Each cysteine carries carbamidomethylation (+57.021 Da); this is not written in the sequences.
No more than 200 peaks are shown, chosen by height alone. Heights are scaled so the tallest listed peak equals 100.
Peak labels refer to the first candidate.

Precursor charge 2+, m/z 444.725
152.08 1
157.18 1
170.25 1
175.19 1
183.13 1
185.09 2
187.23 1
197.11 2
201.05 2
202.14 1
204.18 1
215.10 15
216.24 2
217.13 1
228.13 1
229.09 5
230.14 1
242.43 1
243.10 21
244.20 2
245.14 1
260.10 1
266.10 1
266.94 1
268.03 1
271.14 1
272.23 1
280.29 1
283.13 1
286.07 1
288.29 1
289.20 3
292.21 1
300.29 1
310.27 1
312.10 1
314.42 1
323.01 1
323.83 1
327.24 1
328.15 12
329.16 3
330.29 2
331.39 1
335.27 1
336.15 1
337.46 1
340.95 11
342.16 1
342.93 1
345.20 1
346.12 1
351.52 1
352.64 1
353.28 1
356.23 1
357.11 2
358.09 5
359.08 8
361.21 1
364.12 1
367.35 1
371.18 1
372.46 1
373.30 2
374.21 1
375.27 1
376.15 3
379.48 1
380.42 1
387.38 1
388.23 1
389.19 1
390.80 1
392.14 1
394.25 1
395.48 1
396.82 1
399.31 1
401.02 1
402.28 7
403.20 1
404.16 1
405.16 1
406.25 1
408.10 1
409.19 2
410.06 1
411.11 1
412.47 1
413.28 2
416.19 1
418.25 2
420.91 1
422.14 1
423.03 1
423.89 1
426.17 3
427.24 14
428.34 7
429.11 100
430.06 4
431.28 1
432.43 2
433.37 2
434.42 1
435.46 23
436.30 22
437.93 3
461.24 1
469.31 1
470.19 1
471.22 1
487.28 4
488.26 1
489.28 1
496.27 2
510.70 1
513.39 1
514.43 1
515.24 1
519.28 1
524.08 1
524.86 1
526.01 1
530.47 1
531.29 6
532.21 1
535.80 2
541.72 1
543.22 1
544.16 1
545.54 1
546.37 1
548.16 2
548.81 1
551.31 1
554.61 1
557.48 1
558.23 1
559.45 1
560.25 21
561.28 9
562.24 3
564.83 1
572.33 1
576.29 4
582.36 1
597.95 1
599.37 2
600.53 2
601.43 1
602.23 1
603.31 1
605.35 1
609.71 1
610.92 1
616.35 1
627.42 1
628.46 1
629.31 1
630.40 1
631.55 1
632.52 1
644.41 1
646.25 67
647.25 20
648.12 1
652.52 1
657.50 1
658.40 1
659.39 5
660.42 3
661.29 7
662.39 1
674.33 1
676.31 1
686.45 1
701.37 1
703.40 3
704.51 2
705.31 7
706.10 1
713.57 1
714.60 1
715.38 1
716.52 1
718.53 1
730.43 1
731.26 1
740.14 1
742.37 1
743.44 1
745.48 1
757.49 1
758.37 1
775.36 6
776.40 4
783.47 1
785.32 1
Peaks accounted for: 289.20 y2 +NR; 402.28 y3 +I; 531.29 y4 +E; 646.25 y5 +D; 775.36 y6 +E; 243.10 b2 +LE; 358.09 b3 +D; 487.28 b4 +E; 215.10 a2; 403.20 y3 13C; 488.26 b4 13C; 532.21 y4 13C; 647.25 y5 13C
Top hit: LEDEINR [99%]
Share of listed intensity explained: 27%; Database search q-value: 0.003; Protein's organism: Ceratopteris richardii; Order taken from the database: N6-R7

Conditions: Derived from Ceratopteris richardii. The sample: run type: fraction series; material: frond extract; extract: native extract, size exclusion chromatography. The sample was digested using trypsin. MS/MS acquired on Orbitrap Fusion. Low-resolution MS/MS; allow 0.5 m/z on fragment masses.